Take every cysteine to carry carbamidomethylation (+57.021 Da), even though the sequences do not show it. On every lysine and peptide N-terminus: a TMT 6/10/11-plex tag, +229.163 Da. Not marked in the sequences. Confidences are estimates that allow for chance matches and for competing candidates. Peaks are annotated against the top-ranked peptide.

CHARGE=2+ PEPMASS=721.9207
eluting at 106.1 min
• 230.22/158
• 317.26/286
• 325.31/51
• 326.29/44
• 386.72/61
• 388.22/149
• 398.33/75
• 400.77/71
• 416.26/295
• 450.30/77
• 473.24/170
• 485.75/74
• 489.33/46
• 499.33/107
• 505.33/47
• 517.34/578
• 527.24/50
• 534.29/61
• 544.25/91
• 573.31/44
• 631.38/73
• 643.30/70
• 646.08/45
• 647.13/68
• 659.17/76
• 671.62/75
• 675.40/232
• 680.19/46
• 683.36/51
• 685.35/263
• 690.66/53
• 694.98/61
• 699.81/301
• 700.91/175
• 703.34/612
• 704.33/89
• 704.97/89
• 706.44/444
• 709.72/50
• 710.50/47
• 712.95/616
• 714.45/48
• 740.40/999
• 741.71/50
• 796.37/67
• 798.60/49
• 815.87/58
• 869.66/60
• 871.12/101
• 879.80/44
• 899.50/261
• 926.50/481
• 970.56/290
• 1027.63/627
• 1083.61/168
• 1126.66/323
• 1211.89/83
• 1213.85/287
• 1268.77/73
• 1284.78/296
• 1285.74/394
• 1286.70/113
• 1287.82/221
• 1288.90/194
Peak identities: b1 (317.26), a2 (388.22), b2-H2O (398.33), b2 (416.26), y4 (473.24), a3 (489.33), b3-H2O (499.33), b3 (517.34), y5-NH3 (527.24), y5 (544.25), y6 (643.30), a4 (675.40), b4-H2O (685.35), b4 (703.34), b4 13C (704.33), prec-H2O 2+ (712.95), y7 (740.40), b6 (899.50), y8 (926.50), b7 (970.56), y9 (1027.63), b8 (1083.61), y10 (1126.66), b10 (1268.77)
ID: SVTWPVALQGR
Match probability: 99%
Could also be: none close
Precursor error: +1.7 ppm
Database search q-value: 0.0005
Protein: RNA helicase (PAPYR_3459, A0ABQ8UQV3)
Position in protein: 193-203
Taxon: Paratrimastix pyriformis
Order not shown by the fragments: Q9-G10

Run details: Derived from Paratrimastix pyriformis. Sample conditions: material: cells; tmt channels: differential centrifugation subcellular fractions (LOPIT). Enzyme used for proteolysis: trypsin. Fragmentation by CID; spectra measured on Orbitrap Fusion. Low-resolution MS/MS; allow 0.5 m/z on fragment masses.